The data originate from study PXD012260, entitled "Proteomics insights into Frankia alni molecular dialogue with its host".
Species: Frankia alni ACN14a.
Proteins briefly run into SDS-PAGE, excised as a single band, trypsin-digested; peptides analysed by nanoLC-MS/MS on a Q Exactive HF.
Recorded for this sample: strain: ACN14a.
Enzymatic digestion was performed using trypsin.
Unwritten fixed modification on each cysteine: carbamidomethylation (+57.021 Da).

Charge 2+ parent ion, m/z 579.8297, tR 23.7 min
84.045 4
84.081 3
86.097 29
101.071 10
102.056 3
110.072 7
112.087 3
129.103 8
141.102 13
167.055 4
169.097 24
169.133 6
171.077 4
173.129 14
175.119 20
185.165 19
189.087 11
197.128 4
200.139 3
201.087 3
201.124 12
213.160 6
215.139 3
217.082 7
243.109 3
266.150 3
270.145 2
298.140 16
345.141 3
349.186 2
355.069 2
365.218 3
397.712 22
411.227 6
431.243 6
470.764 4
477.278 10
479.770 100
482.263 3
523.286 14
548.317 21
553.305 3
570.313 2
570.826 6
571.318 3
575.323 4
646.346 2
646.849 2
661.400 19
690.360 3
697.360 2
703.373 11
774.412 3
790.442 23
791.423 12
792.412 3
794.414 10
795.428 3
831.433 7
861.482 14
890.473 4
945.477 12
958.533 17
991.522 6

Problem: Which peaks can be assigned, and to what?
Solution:
y1+	175.119
y4+	477.278
y5+	548.317
y6+	661.400
y7+	790.442
y8+	861.482
y8++	431.243
y9+	958.533
y9++	479.770
y10++	523.286
b2+	201.124
y5-NH3++	266.150
y9-H2O++	470.764
a2+	173.129
prec-H2O++	570.826
prec-NH3++	571.318
int(PA-CO)	141.102
int(PA)	169.097
int(AE)	201.087
int(PAE)	298.140
int(PAEL)	411.227
int(PAELA)	482.263
immonium E-H2O	84.045
immonium K-NH3	84.081
immonium L/I	86.097
immonium E	102.056
immonium R-NH3	112.087

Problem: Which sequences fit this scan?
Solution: {"LSPAELASSKR": 0.99}
Probable second peptide in the scan: SEQVSTLTVTDNRTGK (3+), giving b2+ 217.082, b3+ 345.141, y5+ 575.323, y8+ 890.473, y9+ 991.522